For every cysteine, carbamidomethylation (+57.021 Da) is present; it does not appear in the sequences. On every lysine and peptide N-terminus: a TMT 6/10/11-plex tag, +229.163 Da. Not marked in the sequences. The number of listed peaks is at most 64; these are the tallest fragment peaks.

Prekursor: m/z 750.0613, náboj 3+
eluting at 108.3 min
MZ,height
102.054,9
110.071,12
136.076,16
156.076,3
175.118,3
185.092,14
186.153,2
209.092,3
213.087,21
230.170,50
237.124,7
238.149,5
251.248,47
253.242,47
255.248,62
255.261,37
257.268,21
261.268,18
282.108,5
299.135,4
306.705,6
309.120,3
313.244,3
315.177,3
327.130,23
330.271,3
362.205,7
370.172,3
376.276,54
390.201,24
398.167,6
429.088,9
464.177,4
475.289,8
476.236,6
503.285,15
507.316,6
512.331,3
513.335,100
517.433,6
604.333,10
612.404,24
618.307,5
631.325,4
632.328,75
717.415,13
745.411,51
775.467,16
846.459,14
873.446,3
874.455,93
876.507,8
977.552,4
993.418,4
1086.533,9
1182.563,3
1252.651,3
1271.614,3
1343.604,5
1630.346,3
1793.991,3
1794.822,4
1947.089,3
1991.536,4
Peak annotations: 376.28 = y1 +K, 513.34 = y2 +H, 612.40 = y3 +V, 306.71 = y3^2, 775.47 = y4 +Y, 876.51 = y5 +T, 873.45 = y13^2, 390.20 = b1 +C, 503.29 = b2 +I, 632.33 = b3 +E, 745.41 = b4 +L, 874.46 = b5 +E, 1086.53 = b7 +PD, 1271.61 = b9 +NA, 1182.56 = b8-18, 362.21 = a1, 475.29 = a2, 604.33 = a3, 717.42 = a4, 846.46 = a5, 185.09 = internal PD-28, 213.09 = internal PD, 327.13 = internal PDN, 398.17 = internal PDNA, 102.05 = immonium E, 110.07 = immonium H, 136.08 = immonium Y, 230.17 = cleaved tag
Peptide: CIELEPDNATTYVHK
Estimated confidence: firm, 99%
Next best: none
Modifications: only the fixed ones | Theoretical neutral mass: 2247.1611 Da | Mass error: +0.4 ppm | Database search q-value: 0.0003 | Residues the ladder does not order: P6-D7, N8-A9

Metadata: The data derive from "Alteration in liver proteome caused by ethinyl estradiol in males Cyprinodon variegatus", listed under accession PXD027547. Material from Cyprinodon variegatus was analysed. Experimental condition: run type: fraction series; material: liver; sex: male; TMT mix: 5 ethinyl estradiol 100 ng/L pools and 5 solvent control (DMSO) pools; time: 7 days exposure. Digestion was done with trypsin. The peptides were measured on LTQ Orbitrap Elite.